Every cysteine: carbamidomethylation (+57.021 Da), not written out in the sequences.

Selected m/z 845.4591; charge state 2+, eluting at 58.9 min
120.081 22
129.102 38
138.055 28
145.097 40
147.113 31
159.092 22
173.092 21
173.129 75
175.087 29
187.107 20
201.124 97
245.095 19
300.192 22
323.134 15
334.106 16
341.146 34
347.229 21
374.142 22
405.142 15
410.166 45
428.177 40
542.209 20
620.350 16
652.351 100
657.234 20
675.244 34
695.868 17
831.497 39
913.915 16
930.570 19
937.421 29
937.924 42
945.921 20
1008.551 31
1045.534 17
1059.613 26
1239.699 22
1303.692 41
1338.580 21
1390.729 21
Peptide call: TVVSPM(ox)EVTNGVITVK
Probability correct: 99%
Chemical formula: C73H128N18O25S
Error: +1.0 ppm
Explained intensity: 51%
Cleavages seen: 8 of 15
Precursor neutral mass: 1688.904 Da
What each peak is: 129.10 is y1-H2O+ | 147.11 is y1+ | 173.13 is a2+ | 187.11 is VS internal | 201.12 is b2+ | 245.10 is PM(ox) internal | 300.19 is b3+ | 347.23 is y3+ | 620.35 is y12-CH4SO++ | 652.35 is y12++ | 695.87 is y13++ | 831.50 is y8+ | 930.57 is y9+ | 1059.61 is y10+ | 1239.70 is y12-CH4SO+ | 1303.69 is y12+ | 1390.73 is y13+

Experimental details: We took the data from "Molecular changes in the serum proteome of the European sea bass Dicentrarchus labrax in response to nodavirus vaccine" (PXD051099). Species sampled: Dicentrarchus labrax. Recorded for this sample: material: blood serum. The protein sample was treated with trypsin for digestion. Note that the instrument was Orbitrap Exploris 480.